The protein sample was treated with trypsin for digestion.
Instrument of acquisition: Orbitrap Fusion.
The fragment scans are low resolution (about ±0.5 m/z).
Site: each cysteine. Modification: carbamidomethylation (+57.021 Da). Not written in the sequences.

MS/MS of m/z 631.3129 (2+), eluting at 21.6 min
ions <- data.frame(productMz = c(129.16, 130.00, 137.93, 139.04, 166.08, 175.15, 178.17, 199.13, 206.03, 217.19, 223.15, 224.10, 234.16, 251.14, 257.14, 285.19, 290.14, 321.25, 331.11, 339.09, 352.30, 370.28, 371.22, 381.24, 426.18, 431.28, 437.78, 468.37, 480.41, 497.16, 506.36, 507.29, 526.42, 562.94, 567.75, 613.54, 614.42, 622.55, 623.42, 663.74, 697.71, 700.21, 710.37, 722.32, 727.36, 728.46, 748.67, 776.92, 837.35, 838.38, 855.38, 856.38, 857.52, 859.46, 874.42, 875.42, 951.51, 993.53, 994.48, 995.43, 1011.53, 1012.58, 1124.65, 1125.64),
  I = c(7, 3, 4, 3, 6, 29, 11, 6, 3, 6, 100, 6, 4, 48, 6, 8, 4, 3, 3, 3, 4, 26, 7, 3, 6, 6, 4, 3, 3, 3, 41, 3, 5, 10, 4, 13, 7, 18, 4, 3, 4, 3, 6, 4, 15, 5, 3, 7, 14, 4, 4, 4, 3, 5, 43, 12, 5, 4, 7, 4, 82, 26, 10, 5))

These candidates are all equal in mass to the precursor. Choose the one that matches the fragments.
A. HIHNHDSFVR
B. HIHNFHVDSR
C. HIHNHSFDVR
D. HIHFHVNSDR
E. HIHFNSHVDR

Candidate E.

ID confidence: 0.99
Explained peaks: a2 at 223.15, y8 at 1011.53, b2 at 251.14, y7 at 874.42, y8(2+) at 506.36, y1 at 175.15, y8+i at 1012.58, b3-H2O at 370.28, p-H2O(2+) at 622.55, y6 at 727.36, y7+i at 875.42, y9(2+) at 562.94, y9 at 1124.65, y8-NH3 at 994.48, y6-NH3 at 710.37, y4 at 526.42, y6+i at 728.46, y9+i at 1125.64, y8-H2O at 993.53, y8-NH3+i at 995.43, b7-H2O at 855.38, y2 at 290.14